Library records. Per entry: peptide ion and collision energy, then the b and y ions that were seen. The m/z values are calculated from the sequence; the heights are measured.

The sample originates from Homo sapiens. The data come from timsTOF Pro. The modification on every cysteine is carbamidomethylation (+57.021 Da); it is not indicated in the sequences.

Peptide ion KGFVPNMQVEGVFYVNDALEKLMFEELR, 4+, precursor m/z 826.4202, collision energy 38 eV
387.702	49	b7²⁺
432.261	37	b4
546.288	30	y4
643.356	45	b6
643.832	53	b12²⁺
654.355	39	y10²⁺
693.357	31	y5
717.366	34	b13²⁺
747.387	57	y12²⁺
774.397	55	b7
804.409	48	y13²⁺
824.397	48	y6
853.943	100	y14²⁺
902.455	28	b8
935.474	31	y15²⁺
937.481	34	y7
1001.524	42	b9
1009.009	55	y16²⁺
1087.054	44	y18²⁺
1151.575	33	y19²⁺
1187.588	42	b11
1201.109	52	y20²⁺

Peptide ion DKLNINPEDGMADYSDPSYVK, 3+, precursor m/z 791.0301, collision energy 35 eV
357.213	54	b3
471.256	48	b4
548.767	69	b10²⁺
572.761	65	y10²⁺
584.340	46	b5
593.329	64	y5
614.287	98	b11²⁺
649.806	31	b12²⁺
698.383	45	b6
707.319	100	b13²⁺
708.356	54	y6
788.827	41	y14²⁺
795.388	44	y7
795.436	43	b7
837.354	79	y15²⁺
894.375	54	y16²⁺
924.479	32	b8
958.452	63	y8
1039.505	40	b9
1064.481	15	y19²⁺
1073.479	38	y9
1096.527	33	b10
1144.516	34	y10
1227.567	6	b11
1298.604	12	b12
1576.647	14	y14

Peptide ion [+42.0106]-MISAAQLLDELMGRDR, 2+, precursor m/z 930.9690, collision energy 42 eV
287.142	89	b2
290.146	80	y2
374.174	75	b3
445.212	58	b4
516.249	77	b5
644.307	82	b6
747.393	61	y6
757.391	100	b7
870.475	11	b8
876.436	29	y7
985.502	43	b9
1104.547	49	y9
1217.631	84	y10

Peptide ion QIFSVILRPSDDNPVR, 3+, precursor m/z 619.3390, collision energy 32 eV
485.283	100	y4
575.319	7	b5
584.807	78	y10²⁺
600.310	59	y5
641.349	72	y11²⁺
690.883	61	y12²⁺
734.399	82	y13²⁺
807.934	79	y14²⁺
899.422	43	y8

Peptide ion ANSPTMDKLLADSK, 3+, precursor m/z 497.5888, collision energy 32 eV
234.145	100	y2
387.740	8	y7²⁺
420.209	96	y4
510.773	63	y9²⁺
533.293	39	y5
609.824	92	y11²⁺
646.377	75	y6
889.499	73	y8
1020.539	42	y9
1121.587	20	y10

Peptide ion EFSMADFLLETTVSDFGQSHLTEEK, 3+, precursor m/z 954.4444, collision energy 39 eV
506.246	39	y4
566.228	21	b5
619.330	31	y5
681.255	38	b6
738.852	40	y13²⁺
756.389	23	y6
789.376	44	y14²⁺
828.323	39	b7
839.900	33	y15²⁺
843.421	25	y7
904.421	35	y16²⁺
941.407	14	b8
960.963	100	y17²⁺
1017.505	39	y18²⁺
1028.501	17	y9
1091.039	44	y19²⁺
1148.553	44	y20²⁺
1175.569	47	y10
1184.071	42	y21²⁺
1293.107	36	y23²⁺
1293.589	8	b23²⁺

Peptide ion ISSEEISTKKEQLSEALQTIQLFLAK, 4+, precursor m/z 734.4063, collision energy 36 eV
478.302	79	y4
531.321	62	y9²⁺
591.386	100	y5
659.325	41	b6
719.445	67	y6
832.529	90	y7
845.431	56	b15²⁺
847.404	16	b8
880.949	51	b16²⁺
933.577	16	y8
937.491	60	b17²⁺
1108.586	47	b20²⁺